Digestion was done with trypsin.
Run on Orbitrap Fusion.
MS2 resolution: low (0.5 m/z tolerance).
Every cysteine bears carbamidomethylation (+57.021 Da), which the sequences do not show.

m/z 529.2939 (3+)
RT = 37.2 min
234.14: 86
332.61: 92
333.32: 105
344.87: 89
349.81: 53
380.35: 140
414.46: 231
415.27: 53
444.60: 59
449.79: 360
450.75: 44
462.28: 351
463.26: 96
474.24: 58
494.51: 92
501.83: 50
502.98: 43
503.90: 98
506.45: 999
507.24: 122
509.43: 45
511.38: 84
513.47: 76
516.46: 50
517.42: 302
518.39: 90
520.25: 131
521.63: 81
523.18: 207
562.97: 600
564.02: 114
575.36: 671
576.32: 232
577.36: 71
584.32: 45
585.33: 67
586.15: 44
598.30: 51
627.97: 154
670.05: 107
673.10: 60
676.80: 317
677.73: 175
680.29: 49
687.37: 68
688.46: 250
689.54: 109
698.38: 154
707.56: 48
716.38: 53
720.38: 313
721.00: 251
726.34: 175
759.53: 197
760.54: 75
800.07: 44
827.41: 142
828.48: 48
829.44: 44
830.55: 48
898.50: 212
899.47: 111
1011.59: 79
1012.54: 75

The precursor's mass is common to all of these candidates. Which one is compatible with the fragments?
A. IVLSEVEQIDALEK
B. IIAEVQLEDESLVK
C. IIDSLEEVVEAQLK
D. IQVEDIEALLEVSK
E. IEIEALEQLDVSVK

D, sequence IQVEDIEALLEVSK.

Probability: 0.99
What each peak is: 506.45 [b(9)(2+)] | 575.36 [y(5)] | 562.97 [b(10)(2+)] | 449.79 [b(8)(2+)] | 462.28 [y(4)] | 676.80 [b(12)(2+)] | 720.38 [b(13)(2+)] | 688.46 [y(6)] | 576.32 [y(5) 13C] | 414.46 [b(7)(2+)] | 898.50 [b(8)] | 759.53 [y(7)] | 698.38 [b(6)] | 827.41 [b(7)] | 380.35 [y(7)(2+)] | 899.47 [b(8) 13C] | 689.54 [y(6) 13C] | 333.32 [y(3)] | 463.26 [y(4) 13C] | 344.87 [y(6)(2+)] | 234.14 [y(2)] | 1011.59 [b(9)] | 760.54 [y(7) 13C] | 585.33 [b(5)] | 673.10 [y(12)(2+)] | 680.29 [b(6)-H2O] | 828.48 [b(7) 13C]